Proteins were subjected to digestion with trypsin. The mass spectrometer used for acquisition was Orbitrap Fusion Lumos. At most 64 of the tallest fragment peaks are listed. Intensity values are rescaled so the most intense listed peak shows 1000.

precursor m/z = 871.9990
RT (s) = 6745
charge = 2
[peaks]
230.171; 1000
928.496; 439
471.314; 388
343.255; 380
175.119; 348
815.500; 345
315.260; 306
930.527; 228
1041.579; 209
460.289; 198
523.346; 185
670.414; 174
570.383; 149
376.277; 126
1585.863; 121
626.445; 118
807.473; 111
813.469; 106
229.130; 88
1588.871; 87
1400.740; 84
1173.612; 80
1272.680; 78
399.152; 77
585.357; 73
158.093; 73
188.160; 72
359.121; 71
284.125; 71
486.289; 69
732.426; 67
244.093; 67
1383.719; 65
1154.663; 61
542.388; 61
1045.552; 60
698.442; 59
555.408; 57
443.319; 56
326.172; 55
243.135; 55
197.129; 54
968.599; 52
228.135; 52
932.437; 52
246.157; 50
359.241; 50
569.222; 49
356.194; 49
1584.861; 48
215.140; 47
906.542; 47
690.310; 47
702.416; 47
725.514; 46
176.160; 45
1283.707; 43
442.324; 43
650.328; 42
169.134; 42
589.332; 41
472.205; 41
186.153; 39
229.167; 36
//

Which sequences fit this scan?
[+229.1629]-IQVQDDLLETLAR, 0.99

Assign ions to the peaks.
175.119 y1, 246.157 y2, 359.241 y3, 460.289 y4, 589.332 y5, 702.416 y6, 815.500 y7, 930.527 y8, 1045.552 y9, 1173.612 y10, 1272.680 y11, 1400.740 y12, 343.255 b1, 471.314 b2, 570.383 b3, 698.442 b4, 813.469 b5, 928.496 b6, 1041.579 b7, 1154.663 b8, 1283.707 b9, 158.093 y1-NH3, 229.130 y2-NH3, 1383.719 y12-NH3, 315.260 a1, 443.319 a2, 542.388 a3, 197.129 int TL-H2O, 215.140 int TL, 228.135 int QV, 243.135 int LE, 244.093 int QD, 356.194 int QVQ, 359.121 int QDD, 472.205 int QDDL, 230.171 intact tag

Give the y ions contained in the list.
y1, y2, y3, y4, y5, y6, y7, y8, y9, y10, y11 and y12.

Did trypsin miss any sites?
Missed cleavages: none.

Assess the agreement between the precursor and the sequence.
Calc. m/z 871.9961, error +3.3 ppm.